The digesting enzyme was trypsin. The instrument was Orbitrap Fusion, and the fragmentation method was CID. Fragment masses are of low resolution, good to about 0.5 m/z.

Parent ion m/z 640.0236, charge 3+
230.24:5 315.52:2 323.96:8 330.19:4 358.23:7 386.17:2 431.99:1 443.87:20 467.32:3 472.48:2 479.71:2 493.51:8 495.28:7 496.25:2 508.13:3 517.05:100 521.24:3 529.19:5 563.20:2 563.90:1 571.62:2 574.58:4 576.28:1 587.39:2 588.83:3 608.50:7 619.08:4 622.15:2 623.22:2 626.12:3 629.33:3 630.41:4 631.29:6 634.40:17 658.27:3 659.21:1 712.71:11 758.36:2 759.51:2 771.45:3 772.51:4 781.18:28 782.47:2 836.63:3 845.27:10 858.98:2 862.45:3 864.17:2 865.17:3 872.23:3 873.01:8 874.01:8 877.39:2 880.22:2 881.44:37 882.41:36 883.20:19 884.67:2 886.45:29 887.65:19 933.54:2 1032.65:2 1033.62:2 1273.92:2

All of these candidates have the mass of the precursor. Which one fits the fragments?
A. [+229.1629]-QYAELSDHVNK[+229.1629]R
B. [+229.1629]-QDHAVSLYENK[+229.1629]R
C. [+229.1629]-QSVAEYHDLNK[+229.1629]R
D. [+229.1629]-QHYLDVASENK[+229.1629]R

Choice D, [+229.1629]-QHYLDVASENK[+229.1629]R. Matched ions (b and y): 7 for A, 5 for B, 6 for C and 21 for D.

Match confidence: 0.99
Marked peaks:
  862.45 y5
  933.54 y6
  1032.65 y7
  517.05 y7^2
  574.58 y8^2
  712.71 y10^2
  781.18 y11^2
  358.23 b1
  495.28 b2
  658.27 b3
  771.45 b4
  886.45 b5
  443.87 b5^2
  493.51 b6^2
  629.33 y3-NH3
  758.36 y4-NH3
  845.27 y5-NH3
  330.19 a1
  630.41 a3
  634.40 prec-H2O^3
  496.25 b2 isotope
  659.21 b3 isotope
  1033.62 y7 isotope